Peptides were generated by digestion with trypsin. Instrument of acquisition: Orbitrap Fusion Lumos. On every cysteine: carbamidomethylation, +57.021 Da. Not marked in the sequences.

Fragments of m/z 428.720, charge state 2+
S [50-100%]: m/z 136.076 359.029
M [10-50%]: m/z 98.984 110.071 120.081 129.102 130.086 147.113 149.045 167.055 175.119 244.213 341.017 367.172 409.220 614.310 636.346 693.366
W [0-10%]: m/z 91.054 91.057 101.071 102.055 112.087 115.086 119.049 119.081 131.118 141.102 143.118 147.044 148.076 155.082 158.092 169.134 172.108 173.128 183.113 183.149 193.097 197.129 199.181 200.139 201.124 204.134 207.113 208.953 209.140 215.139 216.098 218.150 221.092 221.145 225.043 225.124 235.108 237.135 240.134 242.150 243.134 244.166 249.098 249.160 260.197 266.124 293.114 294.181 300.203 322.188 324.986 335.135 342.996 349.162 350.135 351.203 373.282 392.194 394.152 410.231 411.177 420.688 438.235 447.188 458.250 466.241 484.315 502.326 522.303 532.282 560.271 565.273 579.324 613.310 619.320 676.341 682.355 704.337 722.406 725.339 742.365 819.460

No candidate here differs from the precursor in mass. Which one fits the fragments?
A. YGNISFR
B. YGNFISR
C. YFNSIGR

Final answer: A, YGNISFR. b and y ions matched: 8 for A, 6 for B and 2 for C.

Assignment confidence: secure, 99%
Matched peaks: imm(Y) = 136.076 | y6 = 693.366 | imm(F) = 120.081 | y5 = 636.346 | y1 = 175.119 | y3 = 409.220 | b2 = 221.092 | y4 = 522.303 | y6-NH3 = 676.341 | a2 = 193.097 | b3 = 335.135 | imm(R-NH3) = 112.087 | y3-NH3 = 392.194 | y2 = 322.188 | y5-NH3 = 619.320 | y1-NH3 = 158.092
Looks chimeric with: TQHVPGYEIIK, 3+, precursor 428.90. Ions: y1 = 147.113 | y2 = 260.197 | b3 = 367.172 | y3 = 373.282 | b4 = 466.241 | y4 = 502.326 | y6 = 722.406 | y7 = 819.460